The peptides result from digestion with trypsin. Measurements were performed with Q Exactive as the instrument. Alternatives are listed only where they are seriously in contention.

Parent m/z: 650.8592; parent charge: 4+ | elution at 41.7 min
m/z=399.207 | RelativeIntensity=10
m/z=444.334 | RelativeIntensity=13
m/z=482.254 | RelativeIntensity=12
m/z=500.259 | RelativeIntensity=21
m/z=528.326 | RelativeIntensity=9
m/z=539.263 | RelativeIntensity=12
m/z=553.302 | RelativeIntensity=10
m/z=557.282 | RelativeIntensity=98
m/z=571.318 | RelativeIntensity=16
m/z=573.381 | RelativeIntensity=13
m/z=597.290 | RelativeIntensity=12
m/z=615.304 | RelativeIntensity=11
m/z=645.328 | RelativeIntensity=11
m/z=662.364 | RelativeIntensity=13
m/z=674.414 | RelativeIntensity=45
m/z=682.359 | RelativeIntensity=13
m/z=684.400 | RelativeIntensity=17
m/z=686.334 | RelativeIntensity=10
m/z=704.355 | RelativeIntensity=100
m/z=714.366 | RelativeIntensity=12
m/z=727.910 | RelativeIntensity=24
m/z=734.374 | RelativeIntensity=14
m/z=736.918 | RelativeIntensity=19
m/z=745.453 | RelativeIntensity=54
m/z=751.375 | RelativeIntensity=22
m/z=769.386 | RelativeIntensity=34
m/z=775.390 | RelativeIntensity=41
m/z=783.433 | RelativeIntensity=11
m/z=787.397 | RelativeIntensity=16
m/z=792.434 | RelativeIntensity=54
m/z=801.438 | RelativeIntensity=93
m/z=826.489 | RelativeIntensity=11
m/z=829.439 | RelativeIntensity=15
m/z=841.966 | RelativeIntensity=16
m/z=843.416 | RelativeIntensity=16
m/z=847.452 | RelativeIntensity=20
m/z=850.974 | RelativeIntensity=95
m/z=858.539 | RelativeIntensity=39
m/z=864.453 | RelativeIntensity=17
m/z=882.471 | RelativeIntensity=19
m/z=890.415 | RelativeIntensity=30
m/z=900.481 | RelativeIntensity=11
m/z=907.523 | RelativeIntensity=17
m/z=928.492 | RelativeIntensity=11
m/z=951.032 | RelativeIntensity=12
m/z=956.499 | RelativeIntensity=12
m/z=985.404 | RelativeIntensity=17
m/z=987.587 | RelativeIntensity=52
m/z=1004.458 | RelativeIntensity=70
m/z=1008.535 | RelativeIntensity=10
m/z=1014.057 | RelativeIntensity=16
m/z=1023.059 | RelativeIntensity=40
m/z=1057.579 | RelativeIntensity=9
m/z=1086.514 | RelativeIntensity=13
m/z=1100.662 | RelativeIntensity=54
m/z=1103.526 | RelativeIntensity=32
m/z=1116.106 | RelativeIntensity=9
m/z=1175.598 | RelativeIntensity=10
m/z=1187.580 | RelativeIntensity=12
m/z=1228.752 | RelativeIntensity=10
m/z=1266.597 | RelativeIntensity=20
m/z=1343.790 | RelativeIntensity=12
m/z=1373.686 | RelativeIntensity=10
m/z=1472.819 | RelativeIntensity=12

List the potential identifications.
AQGLSVGSSLVEEDKLELATELLAK (99%)

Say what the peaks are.
674.414 [y6] | 682.359 [b8-H2O] | 727.910 [y13-H2O²⁺] | 736.918 [y13²⁺] | 745.453 [y7] | 769.386 [b9-H2O] | 787.397 [b9] | 792.434 [y14-H2O²⁺] | 801.438 [y14²⁺] | 841.966 [y15-H2O²⁺] | 850.974 [y15²⁺] | 858.539 [y8] | 882.471 [b10-H2O] | 900.481 [b10] | 907.523 [y16²⁺] | 928.492 [b18²⁺] | 951.032 [y17²⁺] | 987.587 [y9] | 1014.057 [y19-H2O²⁺] | 1023.059 [y19²⁺] | 1100.662 [y10] | 1116.106 [y21²⁺] | 1228.752 [y11] | 1343.790 [y12] | 1472.819 [y13]

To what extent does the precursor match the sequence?
+4.6 ppm, based on a calculated m/z of 650.8562.

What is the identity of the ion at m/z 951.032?
The identity of the m/z 951.032 peak is y17²⁺: the last 17 residues (SLVEEDKLELATELLAK), charge 2+.

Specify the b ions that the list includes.
b9, b10 and b18.

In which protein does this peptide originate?
Phosphoglycerate kinase 1, chloroplastic (PGK1, Q9LD57), residues 308 to 332.